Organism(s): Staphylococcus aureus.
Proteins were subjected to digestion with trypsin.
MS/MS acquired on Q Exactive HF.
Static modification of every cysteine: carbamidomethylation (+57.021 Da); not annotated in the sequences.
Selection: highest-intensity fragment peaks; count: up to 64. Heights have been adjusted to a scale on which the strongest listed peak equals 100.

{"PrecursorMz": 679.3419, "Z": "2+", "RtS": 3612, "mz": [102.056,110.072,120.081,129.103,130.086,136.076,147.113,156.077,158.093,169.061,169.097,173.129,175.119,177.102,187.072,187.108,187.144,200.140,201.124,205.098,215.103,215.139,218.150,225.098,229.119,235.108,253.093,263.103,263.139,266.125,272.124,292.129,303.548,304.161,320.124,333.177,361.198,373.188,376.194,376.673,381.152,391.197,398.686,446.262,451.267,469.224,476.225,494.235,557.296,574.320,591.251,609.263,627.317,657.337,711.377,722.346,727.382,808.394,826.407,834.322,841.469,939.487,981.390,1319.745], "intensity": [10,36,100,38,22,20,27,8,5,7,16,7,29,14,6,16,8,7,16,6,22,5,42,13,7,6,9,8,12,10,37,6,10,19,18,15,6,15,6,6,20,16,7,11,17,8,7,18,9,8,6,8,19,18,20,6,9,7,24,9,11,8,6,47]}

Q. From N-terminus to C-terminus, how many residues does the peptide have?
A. Its length is 12 residues.

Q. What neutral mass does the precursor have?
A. With 1.00728 as the proton mass, (m/z − 1.00728) × 2 = 1356.669 Da.

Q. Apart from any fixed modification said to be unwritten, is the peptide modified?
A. Yep: deamidation on N6.

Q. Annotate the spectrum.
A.
H immonium 110.07
F immonium 120.08
y1-H2O 129.10
y1-NH3 130.09
y1 147.11
internal GF-CO 177.10
internal DA 187.07
a2 187.11
y2-H2O 200.14
y2-NH3 201.12
internal GF 205.10
b2 215.10
y2 218.15
internal N[Deamidated]H-CO 225.10
internal LN[Deamidated] 229.12
internal N[Deamidated]H 253.09
internal HQ 266.13
b3 272.12
internal DGF 320.12
y3 333.18
internal N[Deamidated]HQ 381.15
y4 446.26
internal LN[Deamidated]HQ 494.24
y5-NH3 557.30
y5 574.32
y6 711.38
y7-H2O 808.39
y7 826.41
y8 939.49

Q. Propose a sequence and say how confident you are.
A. VDGFLN[Deamidated]HQIDAK
Estimated probability: 0.99

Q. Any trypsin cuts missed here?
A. None.

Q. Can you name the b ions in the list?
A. b2 and b3.

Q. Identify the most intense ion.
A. That's F immonium at m/z 120.081, in other words the immonium ion of phenylalanine.